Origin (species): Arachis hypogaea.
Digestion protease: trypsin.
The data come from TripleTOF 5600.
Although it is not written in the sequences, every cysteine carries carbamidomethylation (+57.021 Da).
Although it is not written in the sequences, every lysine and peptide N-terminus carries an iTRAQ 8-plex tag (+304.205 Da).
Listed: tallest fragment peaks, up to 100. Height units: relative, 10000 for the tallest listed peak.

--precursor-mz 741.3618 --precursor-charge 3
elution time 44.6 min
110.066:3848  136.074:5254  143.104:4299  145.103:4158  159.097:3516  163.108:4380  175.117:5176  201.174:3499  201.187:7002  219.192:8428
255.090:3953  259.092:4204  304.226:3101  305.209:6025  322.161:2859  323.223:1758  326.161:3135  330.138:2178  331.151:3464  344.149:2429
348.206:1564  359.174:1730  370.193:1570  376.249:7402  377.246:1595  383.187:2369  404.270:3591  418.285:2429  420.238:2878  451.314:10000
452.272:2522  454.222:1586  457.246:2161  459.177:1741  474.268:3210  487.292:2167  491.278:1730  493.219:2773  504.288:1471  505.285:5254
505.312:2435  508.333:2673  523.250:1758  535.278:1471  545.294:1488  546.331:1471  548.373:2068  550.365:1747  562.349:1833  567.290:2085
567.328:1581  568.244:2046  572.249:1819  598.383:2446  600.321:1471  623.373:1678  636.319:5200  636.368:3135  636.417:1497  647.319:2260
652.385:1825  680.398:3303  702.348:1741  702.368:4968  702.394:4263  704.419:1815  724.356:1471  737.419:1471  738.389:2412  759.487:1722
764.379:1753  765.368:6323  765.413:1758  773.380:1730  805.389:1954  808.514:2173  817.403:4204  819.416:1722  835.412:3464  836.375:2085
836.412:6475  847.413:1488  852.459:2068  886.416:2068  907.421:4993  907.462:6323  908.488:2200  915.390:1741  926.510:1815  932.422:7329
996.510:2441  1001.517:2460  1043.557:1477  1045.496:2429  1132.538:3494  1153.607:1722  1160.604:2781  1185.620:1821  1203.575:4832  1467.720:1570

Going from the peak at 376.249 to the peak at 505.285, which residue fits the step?
The spacing comes out at 129.036. That corresponds to glutamate (E), residue mass 129.043.

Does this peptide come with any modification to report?
No, none.

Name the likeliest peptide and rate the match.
{"AEMEAALASLNDVELEGR": 0.99}

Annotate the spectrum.
b1 at 376.249, b5 at 836.412, b4 at 765.368, b6 at 907.462, cleaved tag at 305.209, b2 at 505.285, y1 at 175.117, y6 at 702.368, y7 at 817.403, y4 at 474.268, b9-H2O at 1160.604, y4-NH3 at 457.246

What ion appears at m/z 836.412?
Peak m/z 836.412 -> b5: the first 5 residues (AEMEA), charge 1+.

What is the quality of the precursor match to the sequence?
The theoretical m/z is 741.3807, which gives an error of -25.5 ppm.

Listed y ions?
y1, y4, y6 and y7.